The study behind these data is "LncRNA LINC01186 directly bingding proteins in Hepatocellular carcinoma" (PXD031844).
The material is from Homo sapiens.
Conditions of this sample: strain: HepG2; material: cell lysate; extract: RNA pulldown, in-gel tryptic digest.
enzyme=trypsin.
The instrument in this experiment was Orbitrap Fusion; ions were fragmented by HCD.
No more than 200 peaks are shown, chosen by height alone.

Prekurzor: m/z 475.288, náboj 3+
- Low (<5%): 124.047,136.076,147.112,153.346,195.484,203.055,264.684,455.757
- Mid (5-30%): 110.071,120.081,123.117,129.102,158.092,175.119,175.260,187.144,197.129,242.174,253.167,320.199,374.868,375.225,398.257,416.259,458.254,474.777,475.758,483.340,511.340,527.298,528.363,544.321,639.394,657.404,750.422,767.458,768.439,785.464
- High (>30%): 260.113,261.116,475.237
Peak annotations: 158.092 = y1-NH3, 175.119 = y1, 253.167 = b2-NH3, 320.199 = b5++, 375.225 = b6-H2O++, 398.257 = b3, 416.259 = y3, 483.340 = a4, 511.340 = b4, 527.298 = y4-NH3, 544.321 = y4, 639.394 = b5, 657.404 = y5, 750.422 = b6-NH3, 767.458 = b6, 768.439 = y6-NH3, 785.464 = y6
Assignment: LRQLQQLQQLR, almost certain, 99%
Mods: none
Molecular formula: C61H110N22O17
Theoretical neutral mass: 1422.8419 Da
Matched intensity: 35%
From protein: U4/U6.U5 tri-snRNP-associated protein 1 (SART1, O43290)
Protein's organism: Homo sapiens
Observed mass: 1422.842 Da